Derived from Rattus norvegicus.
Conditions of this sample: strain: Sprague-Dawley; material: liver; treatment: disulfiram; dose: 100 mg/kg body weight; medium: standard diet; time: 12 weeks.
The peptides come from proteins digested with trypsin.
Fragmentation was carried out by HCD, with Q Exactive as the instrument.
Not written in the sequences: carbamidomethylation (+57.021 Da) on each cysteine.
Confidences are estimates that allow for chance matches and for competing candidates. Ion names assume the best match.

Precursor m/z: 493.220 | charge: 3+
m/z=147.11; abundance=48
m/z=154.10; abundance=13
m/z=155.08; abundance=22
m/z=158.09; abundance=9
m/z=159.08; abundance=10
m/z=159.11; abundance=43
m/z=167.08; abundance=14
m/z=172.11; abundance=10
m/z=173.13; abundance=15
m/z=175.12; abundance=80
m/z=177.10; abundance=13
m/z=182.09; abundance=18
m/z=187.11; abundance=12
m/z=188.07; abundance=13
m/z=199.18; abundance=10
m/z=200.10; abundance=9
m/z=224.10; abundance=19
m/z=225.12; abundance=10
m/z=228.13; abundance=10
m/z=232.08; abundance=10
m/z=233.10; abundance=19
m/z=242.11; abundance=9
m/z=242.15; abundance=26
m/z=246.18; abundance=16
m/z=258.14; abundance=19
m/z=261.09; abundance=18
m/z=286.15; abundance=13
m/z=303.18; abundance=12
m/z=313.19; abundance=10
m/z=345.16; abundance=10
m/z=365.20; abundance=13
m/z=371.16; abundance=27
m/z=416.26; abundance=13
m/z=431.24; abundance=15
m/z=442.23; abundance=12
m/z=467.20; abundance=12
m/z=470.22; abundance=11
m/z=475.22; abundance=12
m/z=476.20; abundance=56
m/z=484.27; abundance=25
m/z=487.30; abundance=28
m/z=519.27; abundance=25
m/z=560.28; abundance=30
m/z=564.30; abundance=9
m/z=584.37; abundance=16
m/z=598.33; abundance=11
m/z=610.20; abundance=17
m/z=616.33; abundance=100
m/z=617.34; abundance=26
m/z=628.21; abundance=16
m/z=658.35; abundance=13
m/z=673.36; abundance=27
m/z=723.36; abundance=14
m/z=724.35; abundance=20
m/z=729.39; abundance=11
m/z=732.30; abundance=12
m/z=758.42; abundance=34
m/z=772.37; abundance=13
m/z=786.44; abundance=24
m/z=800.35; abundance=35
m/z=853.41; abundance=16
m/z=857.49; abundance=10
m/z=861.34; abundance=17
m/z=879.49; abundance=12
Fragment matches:
- 147.11: y1
- 246.18: y2
- 519.27: y5
- 616.33: y6
- 628.21: b5
- 610.20: b5-H2O
Top hit: ENHSCFSPGSEVK, 0.90
Modifications: only the fixed ones
Chemical formula: C61H92N18O23S
Calculated monoisotopic mass: 1476.6303 Da
Observed mass: 1476.638 Da
Order not fixed by the main ion series: E1-C5, F6-S7, G9-E11